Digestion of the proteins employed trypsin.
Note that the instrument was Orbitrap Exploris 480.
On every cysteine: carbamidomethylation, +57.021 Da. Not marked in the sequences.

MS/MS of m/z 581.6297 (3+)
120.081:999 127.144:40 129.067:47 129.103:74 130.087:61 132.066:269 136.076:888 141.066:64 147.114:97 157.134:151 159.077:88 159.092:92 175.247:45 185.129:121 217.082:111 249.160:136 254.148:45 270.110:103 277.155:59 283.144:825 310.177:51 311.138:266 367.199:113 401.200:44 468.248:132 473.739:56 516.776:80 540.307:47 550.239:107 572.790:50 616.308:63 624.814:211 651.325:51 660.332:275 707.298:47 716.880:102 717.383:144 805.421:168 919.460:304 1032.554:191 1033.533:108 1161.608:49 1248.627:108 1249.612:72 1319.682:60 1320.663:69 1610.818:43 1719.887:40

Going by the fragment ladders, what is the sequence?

The 3+ precursor ion, m/z 581.6297, has neutral mass 1741.867 Da.

y series, read from the C-terminus, starting from water plus a proton (19.018):
y1 147.114: +128.096 = K
y2 310.177: +163.063 = Y
y3 367.199: +57.022 = G
y4 468.248: +101.049 = T
y ion 805.421: +337.173 = a gap of unknown composition
y ion 919.460: +114.039 = N
y ion 1032.554: +113.094 = L/I
y ion 1161.608: +129.054 = E
y ion 1248.627: +87.019 = S
y ion 1319.682: +71.055 = A
Subtract the last y ion from the whole peptide (MH+): 423.19 = a gap of unknown composition

So far the sequence reads <423.19>ASELN<337.173>TGYK, with masses in place of the unread parts. Each L may be isoleucine.

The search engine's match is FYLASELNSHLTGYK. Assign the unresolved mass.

FYL accounts for the 423.19 gap (calc. 423.216).
SHL accounts for the 337.173 gap (calc. 337.175).
Calculated mass 1741.868 Da; observed 1741.867 Da.

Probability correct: 99%
Fragment matches: 147.114 y1, 310.177 y2, 367.199 y3, 468.248 y4, 805.421 y7, 919.460 y8, 1032.554 y9, 516.776 y9++, 1161.608 y10, 1248.627 y11, 624.814 y11++, 1319.682 y12, 660.332 y12++, 716.880 y13++, 311.138 b2, 129.103 y1-H2O, 130.087 y1-NH3, 572.790 y10-NH3++, 616.308 y11-NH3++, 651.325 y12-H2O++, 283.144 a2, 141.066 int AS-H2O, 157.134 int LA-CO, 159.077 int AS, 185.129 int LA, 217.082 int SE, 249.160 int YL-CO, 277.155 int YL, 120.081 imm. F, 136.076 imm. Y, 717.383 y13++ iso1